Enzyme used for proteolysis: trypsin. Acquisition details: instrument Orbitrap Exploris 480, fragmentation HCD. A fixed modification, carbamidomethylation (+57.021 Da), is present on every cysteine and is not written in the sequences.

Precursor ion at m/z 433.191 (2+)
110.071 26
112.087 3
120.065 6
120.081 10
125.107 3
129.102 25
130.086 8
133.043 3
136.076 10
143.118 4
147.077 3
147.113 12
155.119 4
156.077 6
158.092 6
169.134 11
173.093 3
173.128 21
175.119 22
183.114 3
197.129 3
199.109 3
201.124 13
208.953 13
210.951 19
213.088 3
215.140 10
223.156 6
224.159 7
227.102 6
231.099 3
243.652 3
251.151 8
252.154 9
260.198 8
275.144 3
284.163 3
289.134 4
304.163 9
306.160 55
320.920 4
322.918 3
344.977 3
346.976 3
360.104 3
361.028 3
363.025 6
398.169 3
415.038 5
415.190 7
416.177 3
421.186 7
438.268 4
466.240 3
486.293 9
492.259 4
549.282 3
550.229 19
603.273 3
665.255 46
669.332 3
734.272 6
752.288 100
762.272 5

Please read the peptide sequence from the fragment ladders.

A precursor at m/z 433.191 with charge 2+ means a neutral mass of 864.367 Da.

y series | from C-terminus | start H2O + H+ (19.018):
y1 175.119: +156.101 = R
y2 306.160: +131.041 = M
y3 421.186: +115.026 = D
y4 550.229: +129.043 = E
y5 665.255: +115.026 = D
y6 752.288: +87.033 = S
Whole peptide (MH+) minus the last y ion: 113.09 = L/I

The match is LSDEDMR (calculated mass 864.365 Da). The steps do not tell L from I, so the letters chosen there are not shown by the ladders.

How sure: near certain, 99%
Interpreted peaks: 175.119 -> y1; 306.160 -> y2; 421.186 -> y3; 550.229 -> y4; 665.255 -> y5; 752.288 -> y6; 201.124 -> b2; 158.092 -> y1-NH3; 289.134 -> y2-NH3; 734.272 -> y6-H2O; 183.114 -> b2-H2O; 173.128 -> a2; 360.104 -> internal-DED; 112.087 -> immonium R-NH3